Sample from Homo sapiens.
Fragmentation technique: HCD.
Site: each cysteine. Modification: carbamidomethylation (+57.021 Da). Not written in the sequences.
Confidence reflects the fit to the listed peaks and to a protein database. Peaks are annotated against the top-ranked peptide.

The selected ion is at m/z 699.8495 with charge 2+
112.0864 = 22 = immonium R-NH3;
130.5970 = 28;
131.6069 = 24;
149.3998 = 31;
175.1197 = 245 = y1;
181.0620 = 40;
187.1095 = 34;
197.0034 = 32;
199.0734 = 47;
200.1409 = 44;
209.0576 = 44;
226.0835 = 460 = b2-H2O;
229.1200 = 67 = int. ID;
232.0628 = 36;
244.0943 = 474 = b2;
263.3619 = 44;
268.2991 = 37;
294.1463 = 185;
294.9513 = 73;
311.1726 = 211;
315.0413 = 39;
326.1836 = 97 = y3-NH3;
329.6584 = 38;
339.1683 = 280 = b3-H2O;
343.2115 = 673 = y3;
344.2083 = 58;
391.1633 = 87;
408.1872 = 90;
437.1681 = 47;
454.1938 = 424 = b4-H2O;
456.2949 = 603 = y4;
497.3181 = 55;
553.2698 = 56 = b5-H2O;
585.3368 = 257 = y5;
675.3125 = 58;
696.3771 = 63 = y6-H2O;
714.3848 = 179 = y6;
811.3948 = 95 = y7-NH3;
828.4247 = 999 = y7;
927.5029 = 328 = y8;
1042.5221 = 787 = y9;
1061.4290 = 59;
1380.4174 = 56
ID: ENIDVNEELPAR
Assignment confidence: 0.99
Other contenders: n/a
Chemical formula: C58H95N17O23
Theoretical neutral mass: 1397.6787 Da
Protein: Polycomb protein SUZ12 (SUZ12, Q15022)
Position in protein: 272-283
Neutral mass: 1397.684 Da